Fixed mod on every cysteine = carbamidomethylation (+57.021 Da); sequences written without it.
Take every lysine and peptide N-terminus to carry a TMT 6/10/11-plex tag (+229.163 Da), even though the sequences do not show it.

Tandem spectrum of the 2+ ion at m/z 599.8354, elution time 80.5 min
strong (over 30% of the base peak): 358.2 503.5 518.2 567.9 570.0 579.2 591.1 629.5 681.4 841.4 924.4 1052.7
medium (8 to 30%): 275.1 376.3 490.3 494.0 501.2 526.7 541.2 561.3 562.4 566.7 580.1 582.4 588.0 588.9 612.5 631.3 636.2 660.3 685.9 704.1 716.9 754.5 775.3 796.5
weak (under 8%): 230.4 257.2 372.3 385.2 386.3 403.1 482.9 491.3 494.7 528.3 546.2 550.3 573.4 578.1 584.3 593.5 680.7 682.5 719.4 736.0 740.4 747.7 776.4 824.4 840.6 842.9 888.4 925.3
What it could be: {"QPLLDQQQ": 0.99}
Modifications: only the fixed ones; Precursor mass error: +0.5 ppm; Bond coverage: 6 of 7; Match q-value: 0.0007; From protein: THH1/TOM1/TOM3 domain-containing protein (PAPYR_1406, A0ABQ8UTQ4); Observed mass: 1197.656 Da; Residues the ladder does not order: P2-L3
Fragment matches: 257.2 is y2-H2O; 275.1 is y2; 358.2 is b1; 385.2 is y3-H2O; 403.1 is y3; 501.2 is y4-NH3; 518.2 is y4; 550.3 is b3-H2O; 591.1 is precursor-H2O^2; 631.3 is y5; 681.4 is b4; 682.5 is b4 M+1; 796.5 is b5; 824.4 is y7-NH3; 841.4 is y7; 924.4 is b6; 925.3 is b6 M+1; 1052.7 is b7

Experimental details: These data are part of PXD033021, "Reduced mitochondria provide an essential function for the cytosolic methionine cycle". The sample was obtained from Paratrimastix pyriformis. Proteolysis was carried out with trypsin. MS2 spectra: CID, acquired on Orbitrap Fusion. Expect fragment mass errors of up to 0.5 m/z.